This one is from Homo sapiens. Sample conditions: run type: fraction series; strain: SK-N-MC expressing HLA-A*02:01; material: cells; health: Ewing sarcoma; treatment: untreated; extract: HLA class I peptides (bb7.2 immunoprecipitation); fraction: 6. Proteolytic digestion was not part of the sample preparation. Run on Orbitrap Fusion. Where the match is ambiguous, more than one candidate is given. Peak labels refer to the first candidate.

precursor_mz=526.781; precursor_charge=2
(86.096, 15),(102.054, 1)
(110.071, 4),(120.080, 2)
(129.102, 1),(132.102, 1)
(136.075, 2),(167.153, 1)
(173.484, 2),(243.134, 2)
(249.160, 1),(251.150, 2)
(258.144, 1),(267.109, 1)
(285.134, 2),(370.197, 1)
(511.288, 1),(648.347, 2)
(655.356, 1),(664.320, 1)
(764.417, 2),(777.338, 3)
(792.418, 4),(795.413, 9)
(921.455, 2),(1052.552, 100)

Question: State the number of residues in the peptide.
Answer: 9 amino acid residues.

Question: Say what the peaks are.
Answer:
  132.102 y1 +L
  511.288 y4 +LHE
  648.347 y5 +H
  795.413 y6 +F
  258.144 b3 +SGI
  655.356 b6 +FHL
  792.418 b7 +H
  921.455 b8 +E
  243.134 y2-H2O
  764.417 a7
  1052.552 parent
  86.096 immonium L/I
  102.054 immonium E
  110.071 immonium H
  120.080 immonium F

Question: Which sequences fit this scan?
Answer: SGIFHLHEL
Confidence in the match: 99%
Lower-ranked matches: none

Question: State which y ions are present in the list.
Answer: y1, y4, y5 and y6.

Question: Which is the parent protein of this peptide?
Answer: Periodic tryptophan protein 2 homolog (PWP2, Q15269), residues 309 to 317.

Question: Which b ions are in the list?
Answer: b3, b6, b7 and b8.

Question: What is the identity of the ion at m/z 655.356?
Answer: The ion b6 gives the peak at m/z 655.356; it corresponds to the first 6 residues (SGIFHL), charge 1+.